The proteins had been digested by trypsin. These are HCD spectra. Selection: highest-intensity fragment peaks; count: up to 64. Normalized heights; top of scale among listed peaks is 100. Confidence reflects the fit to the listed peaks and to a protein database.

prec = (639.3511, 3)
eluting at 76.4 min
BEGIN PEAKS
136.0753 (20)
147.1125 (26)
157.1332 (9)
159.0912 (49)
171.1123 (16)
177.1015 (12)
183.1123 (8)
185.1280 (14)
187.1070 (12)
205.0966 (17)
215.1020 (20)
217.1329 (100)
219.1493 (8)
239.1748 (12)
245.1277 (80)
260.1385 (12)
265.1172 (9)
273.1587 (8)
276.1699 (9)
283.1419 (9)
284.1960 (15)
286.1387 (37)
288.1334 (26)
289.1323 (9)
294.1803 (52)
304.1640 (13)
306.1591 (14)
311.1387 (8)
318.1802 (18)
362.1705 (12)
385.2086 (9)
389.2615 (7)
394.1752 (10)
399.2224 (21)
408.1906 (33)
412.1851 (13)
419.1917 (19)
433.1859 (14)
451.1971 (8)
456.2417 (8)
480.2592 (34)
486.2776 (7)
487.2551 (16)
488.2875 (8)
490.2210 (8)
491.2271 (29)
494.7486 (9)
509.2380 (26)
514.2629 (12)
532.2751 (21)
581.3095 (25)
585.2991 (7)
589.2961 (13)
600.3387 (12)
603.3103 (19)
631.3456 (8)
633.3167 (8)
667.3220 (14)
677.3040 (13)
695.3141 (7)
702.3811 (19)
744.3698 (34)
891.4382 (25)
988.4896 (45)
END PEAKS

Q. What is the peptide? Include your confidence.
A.
1. LGFVDVALIPFYTWFK [firm]

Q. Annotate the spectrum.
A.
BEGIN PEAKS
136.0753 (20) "Y immonium"
147.1125 (26) "y1"
157.1332 (9) "unassigned"
159.0912 (49) "W immonium"
171.1123 (16) "b2"
177.1015 (12) "unassigned"
183.1123 (8) "unassigned"
185.1280 (14) "unassigned"
187.1070 (12) "unassigned"
205.0966 (17) "unassigned"
215.1020 (20) "unassigned"
217.1329 (100) "unassigned"
219.1493 (8) "unassigned"
239.1748 (12) "unassigned"
245.1277 (80) "unassigned"
260.1385 (12) "unassigned"
265.1172 (9) "unassigned"
273.1587 (8) "unassigned"
276.1699 (9) "y2-H2O"
283.1419 (9) "unassigned"
284.1960 (15) "int. VAL"
286.1387 (37) "int. DVA"
288.1334 (26) "unassigned"
289.1323 (9) "unassigned"
294.1803 (52) "y2"
304.1640 (13) "int. GFV"
306.1591 (14) "unassigned"
311.1387 (8) "unassigned"
318.1802 (18) "b3"
362.1705 (12) "int. FVD"
385.2086 (9) "int. VDVA"
389.2615 (7) "unassigned"
394.1752 (10) "int. FYT-H2O"
399.2224 (21) "int. DVAL"
408.1906 (33) "int. PFY"
412.1851 (13) "int. FYT"
419.1917 (19) "int. GFVD"
433.1859 (14) "int. YTW-H2O"
451.1971 (8) "int. YTW"
456.2417 (8) "unassigned"
480.2592 (34) "y3"
486.2776 (7) "unassigned"
487.2551 (16) "unassigned"
488.2875 (8) "unassigned"
490.2210 (8) "unassigned"
491.2271 (29) "unassigned"
494.7486 (9) "y7^2"
509.2380 (26) "int. PFYT"
514.2629 (12) "b5-H2O"
532.2751 (21) "b5"
581.3095 (25) "y4"
585.2991 (7) "unassigned"
589.2961 (13) "unassigned"
600.3387 (12) "unassigned"
603.3103 (19) "unassigned"
631.3456 (8) "b6"
633.3167 (8) "unassigned"
667.3220 (14) "unassigned"
677.3040 (13) "unassigned"
695.3141 (7) "int. PFYTW"
702.3811 (19) "b7"
744.3698 (34) "y5"
891.4382 (25) "y6"
988.4896 (45) "y7"
END PEAKS